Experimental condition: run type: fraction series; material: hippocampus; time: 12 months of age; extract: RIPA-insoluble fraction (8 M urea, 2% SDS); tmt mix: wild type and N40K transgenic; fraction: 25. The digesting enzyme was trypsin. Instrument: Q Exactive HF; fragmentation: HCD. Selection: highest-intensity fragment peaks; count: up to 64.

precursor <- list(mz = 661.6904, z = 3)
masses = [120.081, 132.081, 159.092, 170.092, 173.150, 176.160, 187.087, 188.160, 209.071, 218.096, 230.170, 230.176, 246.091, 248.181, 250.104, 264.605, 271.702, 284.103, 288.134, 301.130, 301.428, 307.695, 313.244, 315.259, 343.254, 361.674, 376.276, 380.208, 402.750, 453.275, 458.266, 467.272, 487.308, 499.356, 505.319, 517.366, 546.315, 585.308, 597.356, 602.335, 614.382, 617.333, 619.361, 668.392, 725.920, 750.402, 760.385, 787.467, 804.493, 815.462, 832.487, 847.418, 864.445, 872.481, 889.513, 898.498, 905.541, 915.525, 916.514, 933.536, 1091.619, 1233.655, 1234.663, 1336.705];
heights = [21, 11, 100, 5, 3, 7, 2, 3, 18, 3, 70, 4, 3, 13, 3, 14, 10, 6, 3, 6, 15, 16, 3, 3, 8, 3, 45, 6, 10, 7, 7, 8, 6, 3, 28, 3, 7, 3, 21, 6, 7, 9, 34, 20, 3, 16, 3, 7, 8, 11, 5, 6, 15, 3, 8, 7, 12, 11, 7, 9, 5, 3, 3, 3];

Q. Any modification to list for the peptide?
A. Yes. Modification entry: a TMT 6/10/11-plex tag on the N-terminus and a TMT 6/10/11-plex tag on K12.

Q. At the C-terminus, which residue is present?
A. Residue: lysine (K).

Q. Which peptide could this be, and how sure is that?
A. [TMT6plex]-LRDAFTWNMNEK[TMT6plex]
Conf.: very high
Other contenders: none found

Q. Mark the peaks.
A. immonium W 159.092 | whole tag 230.170 | y1 376.276 | y3 619.361 | y2 505.319 | immonium F 120.081 | b3-NH3 597.356 | b4-NH3 668.392 | b3(2+) 307.695 | y4 750.402 | y5 864.445 | a6 905.541 | b6-H2O 915.525 | b5-NH3 815.462 | b6 933.536 | b8(2+) 617.333 | b1 343.254 | b6(2+) 467.272 | a5 804.493 | b3 614.382 | b6-H2O(2+) 458.266 | b6-NH3 916.514 | y2-H2O 487.308 | y5-NH3 847.418 | y3-NH3 602.335 | int(WN) 301.130 | b5 832.487 | a1 315.259 | int(TW) 288.134 | b8 iso1 1234.663 | b8 1233.655 | int(NM) 246.091 | b2 499.356 | int(NM-CO) 218.096

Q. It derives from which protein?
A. SWI/SNF-related matrix-associated actin-dependent regulator of chromatin subfamily B member 1 (Smarcb1, Q9Z0H3), residues 200 to 211.

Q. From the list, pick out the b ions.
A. b1, b2, b3, b5, b6 and b8.